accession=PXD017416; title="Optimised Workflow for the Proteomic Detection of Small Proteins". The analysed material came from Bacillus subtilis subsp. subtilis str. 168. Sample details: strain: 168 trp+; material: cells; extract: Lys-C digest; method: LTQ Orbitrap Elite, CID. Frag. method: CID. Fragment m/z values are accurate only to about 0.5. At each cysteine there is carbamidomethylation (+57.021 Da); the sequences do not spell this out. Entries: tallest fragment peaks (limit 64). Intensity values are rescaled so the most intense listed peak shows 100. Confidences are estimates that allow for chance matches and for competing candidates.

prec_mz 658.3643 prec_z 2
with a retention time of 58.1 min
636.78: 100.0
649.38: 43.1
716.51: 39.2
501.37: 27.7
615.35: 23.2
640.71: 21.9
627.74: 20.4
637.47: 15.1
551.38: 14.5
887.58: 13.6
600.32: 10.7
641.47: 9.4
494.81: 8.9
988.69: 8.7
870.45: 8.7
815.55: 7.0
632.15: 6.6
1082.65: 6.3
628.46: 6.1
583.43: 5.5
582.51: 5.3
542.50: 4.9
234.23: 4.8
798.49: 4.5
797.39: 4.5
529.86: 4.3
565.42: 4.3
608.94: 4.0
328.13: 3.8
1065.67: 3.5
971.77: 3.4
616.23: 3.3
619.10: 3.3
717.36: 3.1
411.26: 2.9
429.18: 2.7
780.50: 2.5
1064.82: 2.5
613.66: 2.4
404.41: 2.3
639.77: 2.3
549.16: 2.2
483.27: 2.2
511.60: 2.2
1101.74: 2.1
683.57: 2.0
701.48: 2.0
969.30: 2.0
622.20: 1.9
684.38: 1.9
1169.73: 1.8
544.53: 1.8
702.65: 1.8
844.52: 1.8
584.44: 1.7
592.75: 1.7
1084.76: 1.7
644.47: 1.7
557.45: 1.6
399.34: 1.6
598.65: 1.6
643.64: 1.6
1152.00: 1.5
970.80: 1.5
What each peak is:
| m/z | ion |
|---|---|
| 234.23 | y2 +SK |
| 404.41 | y4 +GL |
| 501.37 | y5 +P |
| 615.35 | y6 +N |
| 716.51 | y7 +T |
| 887.58 | y8 +K(carb) |
| 988.69 | y9 +T |
| 494.81 | y9^2+ |
| 1101.74 | y10 +L |
| 551.38 | y10^2+ |
| 608.94 | y11^2+ +D |
| 328.13 | b3 +VDL |
| 429.18 | b4 +T |
| 600.32 | b5 +K(carb) |
| 701.48 | b6 +T |
| 815.55 | b7 +N |
| 1082.65 | b10 +PGL |
| 1169.73 | b11 +S |
| 483.27 | y5-H2O |
| 870.45 | y8-NH3 |
| 411.26 | b4-H2O |
| 582.51 | b5-H2O |
| 583.43 | b5-NH3 |
| 683.57 | b6-H2O |
| 798.49 | b7-NH3 |
| 1065.67 | b10-NH3 |
| 649.38 | parent-H2O^2+ |
| 584.44 | b5-NH3 M+1 |
| 616.23 | y6 M+1 |
| 717.36 | y7 M+1 |
Putative IDs:
* VDLTK(carb)TNPGLSK: fairly high, 90%
Modified residues: carbamylation on K5
Formula: C56H98N16O20
Mass error: -0.2 ppm
Protein's organism: Bacillus subtilis
Neutral mass: 1314.714 Da